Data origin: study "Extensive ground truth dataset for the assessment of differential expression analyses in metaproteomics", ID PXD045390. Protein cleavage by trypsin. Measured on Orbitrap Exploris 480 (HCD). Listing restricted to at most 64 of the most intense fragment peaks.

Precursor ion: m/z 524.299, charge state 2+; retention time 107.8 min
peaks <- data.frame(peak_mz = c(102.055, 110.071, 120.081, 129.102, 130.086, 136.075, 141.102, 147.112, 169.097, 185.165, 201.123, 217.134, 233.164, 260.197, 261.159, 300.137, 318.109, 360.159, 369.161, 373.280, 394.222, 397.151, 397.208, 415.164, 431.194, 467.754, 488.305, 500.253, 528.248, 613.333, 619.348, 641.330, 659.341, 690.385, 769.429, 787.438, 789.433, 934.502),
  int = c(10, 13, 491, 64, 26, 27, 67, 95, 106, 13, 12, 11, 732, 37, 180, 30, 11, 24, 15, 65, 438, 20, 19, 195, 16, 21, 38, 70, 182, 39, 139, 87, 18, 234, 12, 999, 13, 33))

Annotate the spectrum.
147.112 is y1 +K, 260.197 is y2 +L, 373.280 is y3 +I, 488.305 is y4 +D, 619.348 is y5 +M, 690.385 is y6 +A, 787.438 is y7 +P, 394.222 is y7++, 934.502 is y8 +F, 467.754 is y8++, 261.159 is b2 +IF, 129.102 is y1-H2O, 130.086 is y1-NH3, 769.429 is y7-H2O, 233.164 is a2, 141.102 is internal-PA-CO, 169.097 is internal-PA, 300.137 is internal-PAM, 318.109 is internal-AMD, 360.159 is internal-MDI, 415.164 is internal-PAMD, 431.194 is internal-AMDI, 528.248 is internal-PAMDI, 641.330 is internal-PAMDIL, 120.081 is imm. F

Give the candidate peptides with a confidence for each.
IFPAMDILK 99%